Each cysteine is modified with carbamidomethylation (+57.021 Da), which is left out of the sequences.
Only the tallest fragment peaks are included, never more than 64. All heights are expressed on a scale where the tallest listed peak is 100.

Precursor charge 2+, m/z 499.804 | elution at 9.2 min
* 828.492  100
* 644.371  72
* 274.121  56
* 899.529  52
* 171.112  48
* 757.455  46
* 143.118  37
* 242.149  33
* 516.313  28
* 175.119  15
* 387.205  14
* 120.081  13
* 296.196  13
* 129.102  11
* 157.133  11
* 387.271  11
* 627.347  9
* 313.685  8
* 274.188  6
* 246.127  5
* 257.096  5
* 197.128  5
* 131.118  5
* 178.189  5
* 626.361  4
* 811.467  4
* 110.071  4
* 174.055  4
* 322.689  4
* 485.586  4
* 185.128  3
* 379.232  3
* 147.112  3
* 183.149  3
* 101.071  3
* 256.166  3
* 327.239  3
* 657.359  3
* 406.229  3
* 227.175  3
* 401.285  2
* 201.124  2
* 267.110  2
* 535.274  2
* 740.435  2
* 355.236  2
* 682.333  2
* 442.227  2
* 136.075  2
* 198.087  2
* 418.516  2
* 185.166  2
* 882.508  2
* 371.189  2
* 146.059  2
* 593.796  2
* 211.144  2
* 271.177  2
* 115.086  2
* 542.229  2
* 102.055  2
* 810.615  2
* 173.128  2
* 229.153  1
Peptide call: VAALQEIVR
Confidence: 50%
Runners-up: VAALQELVR - 50%
Leucine and isoleucine cannot be told apart here.
Peak assignments, taking the likeliest candidate: 101.071 immonium Q, 102.055 immonium E, 143.118 a2, 157.133 internal AL-CO, 171.112 b2, 175.119 y1, 185.128 internal AL, 242.149 b3, 256.166 internal AAL, 274.188 y2, 313.685 y5-H2O^2, 322.689 y5^2, 327.239 a4, 355.236 b4, 371.189 internal LQE, 379.232 y6^2, 387.271 y3, 442.227 internal ALQE, 516.313 y4, 626.361 y5-H2O, 627.347 y5-NH3, 644.371 y5, 740.435 y6-NH3, 757.455 y6, 811.467 y7-NH3, 828.492 y7, 882.508 y8-NH3, 899.529 y8

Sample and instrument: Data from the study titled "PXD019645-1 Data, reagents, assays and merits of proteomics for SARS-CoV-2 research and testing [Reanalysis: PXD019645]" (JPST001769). The digesting enzyme was trypsin. Instrument | Orbitrap Fusion Lumos.